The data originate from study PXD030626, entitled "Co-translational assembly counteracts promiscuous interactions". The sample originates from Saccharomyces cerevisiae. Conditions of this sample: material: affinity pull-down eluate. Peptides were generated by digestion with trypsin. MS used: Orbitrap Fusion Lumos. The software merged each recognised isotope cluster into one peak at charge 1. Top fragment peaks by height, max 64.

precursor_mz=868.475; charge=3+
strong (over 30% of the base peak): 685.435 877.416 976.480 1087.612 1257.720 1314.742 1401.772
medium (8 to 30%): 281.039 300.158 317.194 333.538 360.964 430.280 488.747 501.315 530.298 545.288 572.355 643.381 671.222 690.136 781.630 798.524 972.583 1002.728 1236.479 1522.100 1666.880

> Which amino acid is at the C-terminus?
Arginine, i.e. R.

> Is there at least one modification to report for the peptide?
Yes, it is modified: oxidation on M2.

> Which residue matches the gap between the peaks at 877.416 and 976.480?
The distance between the peaks is 99.064, which fits the residue mass of valine (V), 99.068.

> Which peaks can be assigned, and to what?
y15+ 1401.772
b9+ 976.480
y14+ 1314.742
y11+ 1087.612
b8+ 877.416
y13+ 1257.720
y7+ 685.435
y10+ 972.583
y4+ 430.280
y6+ 572.355
y5+ 501.315
PYGVL internal 530.298
y8+ 798.524
PYGVLL internal 643.381
y3+ 317.194
AEV internal 300.158

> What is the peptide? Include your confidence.
LM(+15.99)AEVPYGVLLSGGLDSSLIAAIAAR (confidence 99%)

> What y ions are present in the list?
y3, y4, y5, y6, y7, y8, y10, y11, y13, y14 and y15.

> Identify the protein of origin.
Asparagine synthetase [glutamine-hydrolyzing] 2 (ASN2, P49090), residues 224 to 249.